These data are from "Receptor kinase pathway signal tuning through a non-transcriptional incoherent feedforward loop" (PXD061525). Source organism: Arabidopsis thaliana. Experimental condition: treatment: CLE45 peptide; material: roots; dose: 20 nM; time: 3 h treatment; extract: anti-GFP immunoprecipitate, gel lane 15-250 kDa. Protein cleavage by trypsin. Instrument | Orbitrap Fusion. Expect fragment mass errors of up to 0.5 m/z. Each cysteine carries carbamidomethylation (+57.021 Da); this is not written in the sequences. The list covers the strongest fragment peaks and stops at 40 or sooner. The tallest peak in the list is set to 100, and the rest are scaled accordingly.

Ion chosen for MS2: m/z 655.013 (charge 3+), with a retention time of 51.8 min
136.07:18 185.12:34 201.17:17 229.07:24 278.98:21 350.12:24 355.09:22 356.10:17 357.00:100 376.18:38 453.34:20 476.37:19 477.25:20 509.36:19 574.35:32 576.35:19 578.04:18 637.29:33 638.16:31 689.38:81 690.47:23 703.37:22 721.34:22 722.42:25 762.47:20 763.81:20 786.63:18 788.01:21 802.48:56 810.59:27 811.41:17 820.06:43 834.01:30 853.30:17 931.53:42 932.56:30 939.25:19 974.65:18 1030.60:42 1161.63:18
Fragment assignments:
y5 574.35
y8 931.53
y9 1030.60
a2 185.12
y6 or b6 689.38
y7 or b7 802.48
y10 or b10 1161.63
Imm-Y 136.07
Interpretation: VLPYDTLMVELDVSNVR [high]
PTMs: none
Calculated mass: 1962.0132 Da